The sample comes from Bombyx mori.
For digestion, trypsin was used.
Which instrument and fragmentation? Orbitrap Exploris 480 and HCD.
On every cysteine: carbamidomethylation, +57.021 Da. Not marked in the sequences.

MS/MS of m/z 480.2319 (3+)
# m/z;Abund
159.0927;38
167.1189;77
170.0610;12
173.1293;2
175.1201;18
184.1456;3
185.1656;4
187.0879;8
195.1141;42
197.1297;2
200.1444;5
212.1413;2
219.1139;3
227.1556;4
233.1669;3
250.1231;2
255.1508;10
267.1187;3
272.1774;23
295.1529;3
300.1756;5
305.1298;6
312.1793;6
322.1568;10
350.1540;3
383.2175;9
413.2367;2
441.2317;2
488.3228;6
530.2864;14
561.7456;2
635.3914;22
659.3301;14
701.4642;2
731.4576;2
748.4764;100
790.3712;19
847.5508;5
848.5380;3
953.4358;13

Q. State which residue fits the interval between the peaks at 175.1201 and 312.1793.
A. The peaks are 137.0592 apart, matching histidine (H) with residue mass 137.0589.

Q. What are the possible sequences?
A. WIWYMEFAHR [very high, 99%]

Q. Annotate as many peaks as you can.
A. 175.12 y_1 | 312.18 y_2 | 383.22 y_3 | 530.29 y_4 | 659.33 y_5 | 790.37 y_6 | 953.44 y_7 | 300.18 b_2 | 295.15 y_2-NH3 | 561.75 y_8-NH3^2 | 272.18 a_2 | 159.09 imm W

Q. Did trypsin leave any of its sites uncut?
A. No.

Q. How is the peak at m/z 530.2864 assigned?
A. Assignment for m/z 530.2864: y_4, i.e. the last 4 residues (FAHR), charge 1+.

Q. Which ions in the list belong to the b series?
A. b2.

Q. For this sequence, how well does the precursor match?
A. That is an error of +6.0 ppm, since the calculated m/z is 480.2290.